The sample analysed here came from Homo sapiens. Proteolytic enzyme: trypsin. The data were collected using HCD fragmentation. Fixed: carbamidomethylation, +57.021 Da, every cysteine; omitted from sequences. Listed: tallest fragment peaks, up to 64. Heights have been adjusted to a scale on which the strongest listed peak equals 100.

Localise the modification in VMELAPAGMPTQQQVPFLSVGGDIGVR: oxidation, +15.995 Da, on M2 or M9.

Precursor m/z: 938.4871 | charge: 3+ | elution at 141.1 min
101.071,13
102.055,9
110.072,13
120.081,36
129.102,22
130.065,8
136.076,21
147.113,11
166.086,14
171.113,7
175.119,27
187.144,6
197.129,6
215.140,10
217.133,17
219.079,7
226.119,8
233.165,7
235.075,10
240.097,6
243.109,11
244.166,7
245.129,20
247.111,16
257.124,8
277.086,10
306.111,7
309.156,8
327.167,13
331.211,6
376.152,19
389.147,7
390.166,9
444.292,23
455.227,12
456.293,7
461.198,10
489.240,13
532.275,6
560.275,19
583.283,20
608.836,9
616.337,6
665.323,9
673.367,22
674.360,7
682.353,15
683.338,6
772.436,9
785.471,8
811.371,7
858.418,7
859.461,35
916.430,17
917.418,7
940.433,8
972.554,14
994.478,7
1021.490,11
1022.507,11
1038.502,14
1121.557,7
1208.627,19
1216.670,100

Agreement with b2 at 247.111, b3 at 376.152 and b5 at 560.275 is found for M2 but not for M9. Assigned site M2: VM[Oxidation]ELAPAGMPTQQQVPFLSVGGDIGVR.

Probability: 99%
Explained peaks:
y1 175.119
y3 331.211
y4 444.292
y6 616.337
y7 673.367
y8 772.436
y9 859.461
y10 972.554
y12 1216.670
y12^2 608.836
b2 247.111
b3 376.152
b4 489.240
b5 560.275
b9 916.430
int IG 171.113
int VP 197.129
int PF-CO 217.133
int PAG 226.119
int PF 245.129
int QQ 257.124
int M[Oxidation]E 277.086
int PTQ-H2O 309.156
int PTQ 327.167
int M[Oxidation]EL 390.166
int PTQQ 455.227
int PTQQQ 583.283
int PTQQQV 682.353
imm Q 101.071
imm E 102.055
imm F 120.081